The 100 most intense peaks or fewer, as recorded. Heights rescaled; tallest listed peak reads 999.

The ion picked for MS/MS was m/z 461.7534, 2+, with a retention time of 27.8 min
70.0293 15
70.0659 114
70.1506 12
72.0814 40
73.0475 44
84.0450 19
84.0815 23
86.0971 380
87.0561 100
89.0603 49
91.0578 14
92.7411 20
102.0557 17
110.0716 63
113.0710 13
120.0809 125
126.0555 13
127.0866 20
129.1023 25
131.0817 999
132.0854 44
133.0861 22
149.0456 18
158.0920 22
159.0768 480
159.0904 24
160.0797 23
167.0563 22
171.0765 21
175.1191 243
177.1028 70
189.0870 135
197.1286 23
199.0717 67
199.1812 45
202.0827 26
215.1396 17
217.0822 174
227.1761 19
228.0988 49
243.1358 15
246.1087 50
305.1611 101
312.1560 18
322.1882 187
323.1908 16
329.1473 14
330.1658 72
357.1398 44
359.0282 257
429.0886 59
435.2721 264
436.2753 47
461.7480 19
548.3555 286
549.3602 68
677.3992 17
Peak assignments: 175.1191 [y1 +R], 322.1882 [y2 +F], 435.2721 [y3 +I], 548.3555 [y4 +L], 677.3992 [y5 +E], 159.0768 [b2 +SA], 246.1087 [b3 +S], 158.0920 [y1-NH3], 305.1611 [y2-NH3], 228.0988 [b3-H2O], 357.1398 [b4-H2O], 131.0817 [a2], 189.0870 [int SE-CO], 199.0717 [int SE-H2O], 199.1812 [int LI-CO], 215.1396 [int EL-CO], 217.0822 [int SE], 227.1761 [int LI], 243.1358 [int EL], 312.1560 [int SEL-H2O], 330.1658 [int SEL], 84.0450 [immonium E-H2O], 86.0971 [immonium L/I], 102.0557 [immonium E], 120.0809 [immonium F], 132.0854 [a2 13C], 160.0797 [b2 13C], 323.1908 [y2 13C], 436.2753 [y3 13C], 549.3602 [y4 13C]
Plausible peptides: {"SASELIFR": 0.99}
PTMs: none | Bond coverage: 6 of 7 | Precursor neutral mass: 921.492 Da | Residues whose order the peaks leave open: S1-A2

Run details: Protein cleavage by trypsin. Spectra from Q Exactive.